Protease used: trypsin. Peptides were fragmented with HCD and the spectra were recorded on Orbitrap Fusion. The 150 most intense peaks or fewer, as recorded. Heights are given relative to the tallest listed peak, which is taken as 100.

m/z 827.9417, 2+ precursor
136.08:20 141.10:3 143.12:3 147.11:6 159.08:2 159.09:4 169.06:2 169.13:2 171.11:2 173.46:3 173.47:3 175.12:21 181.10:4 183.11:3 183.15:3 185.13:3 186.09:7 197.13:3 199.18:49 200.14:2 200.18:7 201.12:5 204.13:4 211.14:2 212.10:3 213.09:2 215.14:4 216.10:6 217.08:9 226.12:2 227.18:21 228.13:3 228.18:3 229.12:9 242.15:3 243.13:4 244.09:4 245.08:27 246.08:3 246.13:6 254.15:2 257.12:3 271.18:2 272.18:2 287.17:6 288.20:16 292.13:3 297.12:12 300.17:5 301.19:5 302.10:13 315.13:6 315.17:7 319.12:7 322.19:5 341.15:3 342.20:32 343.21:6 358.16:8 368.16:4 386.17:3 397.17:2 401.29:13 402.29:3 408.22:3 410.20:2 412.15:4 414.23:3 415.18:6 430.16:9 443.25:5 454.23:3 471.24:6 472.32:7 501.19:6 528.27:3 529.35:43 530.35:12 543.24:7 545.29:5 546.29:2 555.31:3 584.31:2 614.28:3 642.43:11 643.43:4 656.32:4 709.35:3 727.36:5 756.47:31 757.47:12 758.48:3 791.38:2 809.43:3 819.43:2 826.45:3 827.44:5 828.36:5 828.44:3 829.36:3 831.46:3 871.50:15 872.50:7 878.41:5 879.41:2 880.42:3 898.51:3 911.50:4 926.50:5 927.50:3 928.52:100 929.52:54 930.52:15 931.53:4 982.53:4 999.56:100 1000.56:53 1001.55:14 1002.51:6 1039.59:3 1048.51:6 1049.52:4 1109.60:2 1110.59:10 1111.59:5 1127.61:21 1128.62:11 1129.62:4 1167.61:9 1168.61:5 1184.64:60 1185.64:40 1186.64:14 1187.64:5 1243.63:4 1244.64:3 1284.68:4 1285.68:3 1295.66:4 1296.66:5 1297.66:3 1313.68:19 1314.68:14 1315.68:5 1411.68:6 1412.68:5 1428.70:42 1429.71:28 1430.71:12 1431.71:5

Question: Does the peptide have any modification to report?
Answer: Yes. What should be reported: deamidation on Q4.

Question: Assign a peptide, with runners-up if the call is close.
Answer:
#1 LLDQ[+0.9840]GQAGDNIGALLR, probability 0.99

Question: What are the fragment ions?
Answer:
y(1) +R: 175.12
y(2) +L: 288.20
y(3) +L: 401.29
y(4) +A: 472.32
y(5) +G: 529.35
y(6) +I: 642.43
y(7) +N: 756.47
y(8) +D: 871.50
y(9) +G: 928.52
y(10) +A: 999.56
y(11) +Q: 1127.61
y(12) +G: 1184.64
y(13) +Q[+0.9840]: 1313.68
y(14) +D: 1428.70
b(2) +LL: 227.18
b(3) +D: 342.20
b(4) +Q[+0.9840]: 471.24
b(5) +G: 528.27
b(6) +Q: 656.32
b(7) +A: 727.36
y(2)-NH3: 271.18
y(9)-NH3: 911.50
y(10)-NH3: 982.53
y(11)-H2O: 1109.60
y(11)-NH3: 1110.59
y(11)-H2O^2: 555.31
y(12)-NH3: 1167.61
y(12)-NH3^2: 584.31
y(13)-H2O: 1295.66
y(13)-NH3: 1296.66
y(14)-NH3: 1411.68
b(7)-H2O: 709.35
a(2): 199.18
a(4): 443.25
p-NH3^2: 819.43
internal-IG-CO: 143.12
internal-IG: 171.11
internal-AL: 185.13
internal-GQ: 186.09
internal-NI-CO: 200.14
internal-LD-CO: 201.12
internal-DQ[+0.9840]-CO: 217.08
internal-NI: 228.13
internal-LD: 229.12
internal-IGA: 242.15
internal-AGD: 244.09
internal-DQ[+0.9840]: 245.08
internal-GQA: 257.12
internal-DQ[+0.9840]G: 302.10
internal-Q[+0.9840]GQ: 315.13
internal-LDQ[+0.9840]: 358.16
internal-Q[+0.9840]GQA: 386.17
internal-LDQ[+0.9840]G: 415.18
internal-DQ[+0.9840]GQ: 430.16
a(2) 13C: 200.18
b(2) 13C: 228.18
internal-DQ[+0.9840] 13C: 246.08
b(3) 13C: 343.21
y(3) 13C: 402.29
y(5) 13C: 530.35
y(6) 13C: 643.43
y(7) 13C: 757.47
y(7) 13C2: 758.48
y(8) 13C: 872.50
y(9) 13C: 929.52
y(9) 13C2: 930.52
y(9) 13C3: 931.53
y(10) 13C: 1000.56
y(10) 13C2: 1001.55
y(11)-NH3 13C: 1111.59
y(11) 13C: 1128.62
y(11) 13C2: 1129.62
y(12)-NH3 13C: 1168.61
y(12) 13C: 1185.64
y(12) 13C2: 1186.64
y(12) 13C3: 1187.64
y(13)-NH3 13C: 1297.66
y(13) 13C: 1314.68
y(13) 13C2: 1315.68
y(14)-NH3 13C: 1412.68
y(14) 13C: 1429.71
y(14) 13C2: 1430.71
y(14) 13C3: 1431.71

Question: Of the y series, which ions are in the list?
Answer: y1, y2, y3, y4, y5, y6, y7, y8, y9, y10, y11, y12, y13 and y14.

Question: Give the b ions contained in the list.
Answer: b2, b3, b4, b5, b6 and b7.

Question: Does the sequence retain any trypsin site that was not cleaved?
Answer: It has none.

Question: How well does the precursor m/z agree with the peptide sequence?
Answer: Theoretical m/z = 827.9416, thus error = +0.1 ppm.